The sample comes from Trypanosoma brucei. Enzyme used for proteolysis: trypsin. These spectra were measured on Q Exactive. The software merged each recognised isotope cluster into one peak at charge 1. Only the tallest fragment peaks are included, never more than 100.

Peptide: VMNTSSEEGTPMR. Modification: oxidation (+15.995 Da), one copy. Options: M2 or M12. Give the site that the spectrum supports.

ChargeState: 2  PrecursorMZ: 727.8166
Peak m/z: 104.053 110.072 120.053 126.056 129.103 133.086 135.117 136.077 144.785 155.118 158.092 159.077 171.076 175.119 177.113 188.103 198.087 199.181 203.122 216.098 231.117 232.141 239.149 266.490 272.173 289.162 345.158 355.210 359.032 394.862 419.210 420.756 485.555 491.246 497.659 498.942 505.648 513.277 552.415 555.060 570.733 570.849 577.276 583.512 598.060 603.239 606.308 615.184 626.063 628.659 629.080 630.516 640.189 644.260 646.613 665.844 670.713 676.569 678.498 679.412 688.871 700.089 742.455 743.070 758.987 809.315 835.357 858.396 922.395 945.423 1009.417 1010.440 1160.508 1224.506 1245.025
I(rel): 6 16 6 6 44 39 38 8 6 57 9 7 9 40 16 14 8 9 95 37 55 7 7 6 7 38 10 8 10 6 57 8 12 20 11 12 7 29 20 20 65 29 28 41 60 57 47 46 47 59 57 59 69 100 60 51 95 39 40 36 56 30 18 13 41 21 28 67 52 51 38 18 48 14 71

When tested against b2+ at 231.117, y3+ at 419.210 and y8+ at 922.395, the placement at M12 holds and the placement at M2 does not. The site is M12, that is, VMNTSSEEGTPM[Oxidation]R.

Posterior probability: 0.99
Ions assigned: [(175.119, "y1+"), (419.210, "y3+"), (577.276, "y5+"), (835.357, "y7+"), (922.395, "y8+"), (1009.417, "y9+"), (1224.506, "y11+"), (231.117, "b2+"), (345.158, "b3+"), (158.092, "y1-NH3+"), (355.210, "y3-CH4SO+"), (513.277, "y5-CH4SO+"), (858.396, "y8-CH4SO+"), (945.423, "y9-CH4SO+"), (603.239, "b6-NH3+"), (203.122, "a2+"), (104.053, "immonium M")]